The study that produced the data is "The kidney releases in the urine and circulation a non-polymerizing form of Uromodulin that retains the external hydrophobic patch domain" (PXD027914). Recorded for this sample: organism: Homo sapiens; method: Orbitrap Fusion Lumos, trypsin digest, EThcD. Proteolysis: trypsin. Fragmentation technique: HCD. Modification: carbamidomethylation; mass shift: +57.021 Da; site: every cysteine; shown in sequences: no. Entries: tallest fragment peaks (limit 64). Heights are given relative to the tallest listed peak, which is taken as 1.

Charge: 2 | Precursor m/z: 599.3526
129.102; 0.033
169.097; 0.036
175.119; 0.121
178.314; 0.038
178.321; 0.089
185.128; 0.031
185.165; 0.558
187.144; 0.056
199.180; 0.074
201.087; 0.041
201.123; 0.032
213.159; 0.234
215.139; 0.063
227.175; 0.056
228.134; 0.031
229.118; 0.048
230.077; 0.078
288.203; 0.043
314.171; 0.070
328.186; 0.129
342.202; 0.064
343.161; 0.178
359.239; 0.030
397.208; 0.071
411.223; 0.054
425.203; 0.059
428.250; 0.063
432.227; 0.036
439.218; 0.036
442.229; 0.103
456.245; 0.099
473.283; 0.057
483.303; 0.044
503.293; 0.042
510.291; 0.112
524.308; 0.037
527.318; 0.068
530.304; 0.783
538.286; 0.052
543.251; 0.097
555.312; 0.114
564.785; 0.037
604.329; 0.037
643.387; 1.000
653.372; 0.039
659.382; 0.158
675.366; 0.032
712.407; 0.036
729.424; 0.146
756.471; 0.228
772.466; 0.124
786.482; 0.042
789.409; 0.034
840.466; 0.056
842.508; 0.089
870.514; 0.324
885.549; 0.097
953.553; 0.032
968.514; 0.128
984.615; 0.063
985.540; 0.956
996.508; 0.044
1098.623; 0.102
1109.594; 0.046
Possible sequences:
1. VLDNLLGNALR, leaning
2. VLDNLIGNALR, doubtful
Measured neutral mass: 1196.691 Da
Interpreted peaks (top candidate): 175.12 -> y1; 185.13 -> int. AL; 185.17 -> a2; 199.18 -> int. LL-28; 201.12 -> int. LD-28; 213.16 -> b2; 227.18 -> int. LL; 228.13 -> int. NL; 229.12 -> int. LD; 230.08 -> int. DN; 288.20 -> y2; 328.19 -> b3; 343.16 -> int. LDN; 359.24 -> y3; 425.20 -> b4-17; 442.23 -> b4; 456.25 -> int. LDNL; 473.28 -> y4; 527.32 -> a5; 530.30 -> y5; 538.29 -> b5-17; 555.31 -> b5; 643.39 -> y6; 756.47 -> y7; 870.51 -> y8; 968.51 -> y9-17; 985.54 -> y9; 1098.62 -> y10